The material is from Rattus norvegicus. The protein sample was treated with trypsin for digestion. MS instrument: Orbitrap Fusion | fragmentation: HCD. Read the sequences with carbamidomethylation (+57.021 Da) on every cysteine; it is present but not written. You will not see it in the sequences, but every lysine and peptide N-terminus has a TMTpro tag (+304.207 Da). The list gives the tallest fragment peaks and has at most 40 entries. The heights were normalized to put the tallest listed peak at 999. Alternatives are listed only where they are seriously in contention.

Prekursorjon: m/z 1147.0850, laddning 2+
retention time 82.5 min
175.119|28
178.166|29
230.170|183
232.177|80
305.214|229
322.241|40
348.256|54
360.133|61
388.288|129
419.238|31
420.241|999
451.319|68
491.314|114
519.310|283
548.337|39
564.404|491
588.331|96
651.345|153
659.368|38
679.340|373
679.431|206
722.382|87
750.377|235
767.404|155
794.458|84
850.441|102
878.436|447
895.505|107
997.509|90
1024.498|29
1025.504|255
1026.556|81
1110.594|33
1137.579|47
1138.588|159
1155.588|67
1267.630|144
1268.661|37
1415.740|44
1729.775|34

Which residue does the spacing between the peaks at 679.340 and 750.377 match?
A residue mass of 71.037, that of alanine (A), matches the observed gap of 71.037.

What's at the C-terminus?
L/I, leucine or isoleucine.

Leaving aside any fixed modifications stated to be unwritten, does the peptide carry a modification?
No modification to report.

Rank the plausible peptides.
#1 DVCAQFLEMTDDKL	0.99

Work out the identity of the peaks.
564.404: y(2), 679.431: y(3), 794.458: y(4), 895.505: y(5), 1155.588: y(7), 1268.661: y(8), 1415.740: y(9), 420.241: b(1), 519.310: b(2), 679.340: b(3), 750.377: b(4), 878.436: b(5), 1025.504: b(6), 1138.588: b(7), 1267.630: b(8), 1729.775: b(12), 1137.579: y(7)-H2O, 491.314: a(2), 651.345: a(3), 722.382: a(4), 850.441: a(5), 997.509: a(6), 1110.594: a(7), 360.133: int(CAQ), 548.337: int(DK), 305.214: tag ion

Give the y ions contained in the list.
y2, y3, y4, y5, y7, y8 and y9.

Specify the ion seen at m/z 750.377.
Identity of m/z 750.377: b(4) - the first 4 residues (DVCA), charge 1+.

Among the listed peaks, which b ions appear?
b1, b2, b3, b4, b5, b6, b7, b8 and b12.